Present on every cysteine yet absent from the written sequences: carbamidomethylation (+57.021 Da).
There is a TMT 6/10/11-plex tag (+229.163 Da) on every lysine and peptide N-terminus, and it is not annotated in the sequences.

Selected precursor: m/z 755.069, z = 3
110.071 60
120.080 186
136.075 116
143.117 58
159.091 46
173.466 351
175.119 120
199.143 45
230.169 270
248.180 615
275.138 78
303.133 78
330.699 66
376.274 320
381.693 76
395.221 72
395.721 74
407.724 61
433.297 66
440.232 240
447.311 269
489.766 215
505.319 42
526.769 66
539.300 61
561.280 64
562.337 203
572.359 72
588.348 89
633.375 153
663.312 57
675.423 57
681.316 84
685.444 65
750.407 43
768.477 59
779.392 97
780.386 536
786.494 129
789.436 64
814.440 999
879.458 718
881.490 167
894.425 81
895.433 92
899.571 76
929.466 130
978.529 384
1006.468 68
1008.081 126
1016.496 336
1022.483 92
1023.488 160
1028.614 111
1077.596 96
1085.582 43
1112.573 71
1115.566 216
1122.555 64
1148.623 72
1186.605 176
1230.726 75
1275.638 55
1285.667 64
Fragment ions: 814.440 is y7, 879.458 is b6, 780.386 is b5, 978.529 is b7, 1016.496 is y9, 230.169 is intact tag, 1115.566 is y10, 120.080 is imm. F, 1186.605 is y11, 929.466 is y8, 175.119 is y1, 1077.596 is b8, 588.348 is y5, 681.316 is b4, 1148.623 is b9, 1285.667 is y12, 407.724 is y7++, 663.312 is b4-H2O, 199.143 is internal-VV
Top hit: FCGSVVVVAVSDPETQLAR (99%)
Formula: C96[13C]4H164N25[15N]O31S | Calculated mass: 2262.1881 Da | Share of listed intensity explained: 47% | From protein: Dephospho-CoA kinase-like protein (CTHT_0024520, G0S5E5) | Position in protein: 147-165 | Taxon: Chaetomium thermophilum | Order not fixed by the main ion series: F1-S4, P13-E14, T15-A18

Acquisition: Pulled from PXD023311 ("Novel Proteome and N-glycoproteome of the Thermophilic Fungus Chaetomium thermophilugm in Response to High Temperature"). Taxonomy: Thermochaetoides thermophila. Conditions of this sample: strain: CGMCC 3.17990; material: mycelium; medium: CCM medium; time: 3 days growth; temperature: 30, 50 and 55 °C mixed in one TMT set; fraction: 6. Enzymatic digestion was performed using trypsin. Mass spectrometer Q Exactive Plus, fragmentation HCD.